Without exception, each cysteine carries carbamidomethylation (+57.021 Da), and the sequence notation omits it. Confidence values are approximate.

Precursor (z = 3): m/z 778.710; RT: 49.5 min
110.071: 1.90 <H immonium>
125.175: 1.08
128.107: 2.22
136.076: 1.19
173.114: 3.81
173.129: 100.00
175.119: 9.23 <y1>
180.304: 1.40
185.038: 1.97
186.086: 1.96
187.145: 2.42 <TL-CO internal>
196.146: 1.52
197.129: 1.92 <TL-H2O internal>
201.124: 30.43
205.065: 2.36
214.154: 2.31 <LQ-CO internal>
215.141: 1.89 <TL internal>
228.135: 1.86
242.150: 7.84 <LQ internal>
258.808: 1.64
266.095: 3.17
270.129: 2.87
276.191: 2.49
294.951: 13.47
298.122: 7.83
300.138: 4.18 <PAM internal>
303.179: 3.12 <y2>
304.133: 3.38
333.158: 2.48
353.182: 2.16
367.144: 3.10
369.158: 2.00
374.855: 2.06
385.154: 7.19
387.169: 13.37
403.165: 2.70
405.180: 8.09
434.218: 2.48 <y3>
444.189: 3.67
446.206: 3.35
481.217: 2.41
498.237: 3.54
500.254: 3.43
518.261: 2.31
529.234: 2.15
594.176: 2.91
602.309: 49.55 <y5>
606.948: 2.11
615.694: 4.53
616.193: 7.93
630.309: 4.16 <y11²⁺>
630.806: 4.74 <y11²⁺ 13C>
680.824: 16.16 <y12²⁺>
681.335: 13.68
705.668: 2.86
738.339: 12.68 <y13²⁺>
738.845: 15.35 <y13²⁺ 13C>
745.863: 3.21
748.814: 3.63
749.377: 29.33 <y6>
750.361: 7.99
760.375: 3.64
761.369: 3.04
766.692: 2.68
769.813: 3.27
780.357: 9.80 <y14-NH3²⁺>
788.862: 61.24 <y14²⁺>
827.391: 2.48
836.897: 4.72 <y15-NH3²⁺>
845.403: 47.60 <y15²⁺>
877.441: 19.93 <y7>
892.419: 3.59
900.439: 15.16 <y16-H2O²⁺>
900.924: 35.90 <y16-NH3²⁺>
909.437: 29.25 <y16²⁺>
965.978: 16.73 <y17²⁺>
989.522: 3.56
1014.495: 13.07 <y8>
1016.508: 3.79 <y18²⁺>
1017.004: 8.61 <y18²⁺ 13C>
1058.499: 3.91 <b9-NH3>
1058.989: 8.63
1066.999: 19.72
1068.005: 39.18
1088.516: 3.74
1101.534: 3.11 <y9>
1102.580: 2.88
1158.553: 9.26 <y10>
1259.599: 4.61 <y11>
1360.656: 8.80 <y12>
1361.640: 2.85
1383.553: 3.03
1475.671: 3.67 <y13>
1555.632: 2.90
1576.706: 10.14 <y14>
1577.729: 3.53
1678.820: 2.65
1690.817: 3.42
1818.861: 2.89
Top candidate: [Carbamyl]-VCTLQITDTTGSHQFPAMQR [90%]
Modified residues: carbamylation on the N-terminus
Theoretical neutral mass: 2333.0893 Da
Intensity explained: 54%
Bonds covered: 17 of 19
Protein: GTP-binding protein Di-Ras1 (DIRAS1, O95057)
Species: Homo sapiens
Measured neutral mass: 2333.108 Da

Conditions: Biological source: Homo sapiens. Fragmentation = HCD.